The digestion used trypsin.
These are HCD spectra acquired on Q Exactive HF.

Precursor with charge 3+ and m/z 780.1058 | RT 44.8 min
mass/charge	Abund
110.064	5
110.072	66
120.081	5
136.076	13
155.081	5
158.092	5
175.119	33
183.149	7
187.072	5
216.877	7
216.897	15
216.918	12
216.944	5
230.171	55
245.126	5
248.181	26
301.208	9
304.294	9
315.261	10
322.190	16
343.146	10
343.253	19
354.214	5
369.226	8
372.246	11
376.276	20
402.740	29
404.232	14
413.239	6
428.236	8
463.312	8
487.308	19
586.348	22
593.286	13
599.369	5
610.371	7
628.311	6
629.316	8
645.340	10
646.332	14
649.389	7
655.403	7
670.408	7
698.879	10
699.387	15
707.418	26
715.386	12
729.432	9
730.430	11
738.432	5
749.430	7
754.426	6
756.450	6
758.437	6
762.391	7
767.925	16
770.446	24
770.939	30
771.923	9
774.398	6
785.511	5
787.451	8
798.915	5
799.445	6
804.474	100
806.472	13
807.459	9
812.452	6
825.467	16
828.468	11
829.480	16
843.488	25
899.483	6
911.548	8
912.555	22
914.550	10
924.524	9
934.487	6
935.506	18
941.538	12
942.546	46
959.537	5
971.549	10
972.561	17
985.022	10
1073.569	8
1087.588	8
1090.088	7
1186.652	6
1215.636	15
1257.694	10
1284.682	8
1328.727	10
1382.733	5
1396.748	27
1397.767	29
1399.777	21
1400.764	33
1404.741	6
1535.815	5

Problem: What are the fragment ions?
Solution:
175.12  y_1
610.37  y_6
707.42  y_7
354.21  y_7²⁺
804.47  y_8
402.74  y_8²⁺
941.54  y_9
1396.75  y_14
698.88  y_14²⁺
343.25  b_1
487.31  b_3
655.40  b_5
756.45  b_6
843.49  b_7
942.55  b_8
1284.68  b_12
1397.77  b_13
767.93  b_14²⁺
158.09  y_1-NH3
787.45  y_8-NH3
738.43  b_6-H2O
825.47  b_7-H2O
924.52  b_8-H2O
1073.57  b_21-H2O²⁺
315.26  a_1
914.55  a_8
155.08  internal-PG
343.15  internal-PGMG
593.29  internal-PGMGLH
110.07  H immonium
230.17  whole tag
699.39  y_14²⁺ isotope

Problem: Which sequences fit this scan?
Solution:
#1 [TMT6plex]-LGSPATSVPGMGLHPPGPPLAR	near certain, 99%

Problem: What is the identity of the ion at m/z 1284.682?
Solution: Ion: b_12. m/z: 1284.682. Corresponds to the first 12 residues (LGSPATSVPGMG), charge 1+.